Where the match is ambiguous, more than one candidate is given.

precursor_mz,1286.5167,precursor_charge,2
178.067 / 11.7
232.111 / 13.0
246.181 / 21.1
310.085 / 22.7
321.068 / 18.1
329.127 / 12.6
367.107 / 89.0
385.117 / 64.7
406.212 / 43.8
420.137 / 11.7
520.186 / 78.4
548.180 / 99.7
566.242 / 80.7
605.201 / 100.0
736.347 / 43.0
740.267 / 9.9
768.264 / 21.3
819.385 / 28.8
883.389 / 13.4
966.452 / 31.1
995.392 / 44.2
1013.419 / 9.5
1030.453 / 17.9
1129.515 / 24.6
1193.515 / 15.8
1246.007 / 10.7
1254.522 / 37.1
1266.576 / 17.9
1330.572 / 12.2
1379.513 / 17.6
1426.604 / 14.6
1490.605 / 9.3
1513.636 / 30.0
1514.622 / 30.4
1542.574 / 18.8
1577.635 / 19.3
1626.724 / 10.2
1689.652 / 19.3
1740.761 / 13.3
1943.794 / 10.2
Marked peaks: b6 605.201 | b5 548.180 | b4-H2O 367.107 | y4 566.242 | a5 520.186 | b4 385.117 | b9 995.392 | y3 406.212 | y6 736.347 | precursor-CH4SO++ 1254.522 | y8-CH4SO 966.452 | y12-CH4SO 1513.636 | y7-CH4SO 819.385 | y9-CH4SO 1129.515 | b3-H2O 310.085 | b7 768.264 | y2 246.181 | y12 1577.635 | b14 1689.652 | b13 1542.574 | C[Carbamidomethyl]C[Carbamidomethyl] internal 321.068 | y10-CH4SO 1266.576 | y8 1030.453 | b12 1379.513 | y9 1193.515 | y11-CH4SO 1426.604 | y7 883.389 | y14-CH4SO 1740.761 | y10 1330.572 | C[Carbamidomethyl]C[Carbamidomethyl]V internal 420.137 | y13-CH4SO 1626.724 | a7 740.267 | y8-NH3 1013.419 | y11 1490.605
Top hit: C[Pyro-carbamidomethyl]PSGYGYNLSC[Carbamidomethyl]HYFM[Oxidation]GIC[Carbamidomethyl]C[Carbamidomethyl]VK 70%; anything else 30%

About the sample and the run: Sample details: organism: Heteractis magnifica; material: tentacle tissue. The digest was prepared with trypsin. Instrument and fragmentation method: Q Exactive, HCD.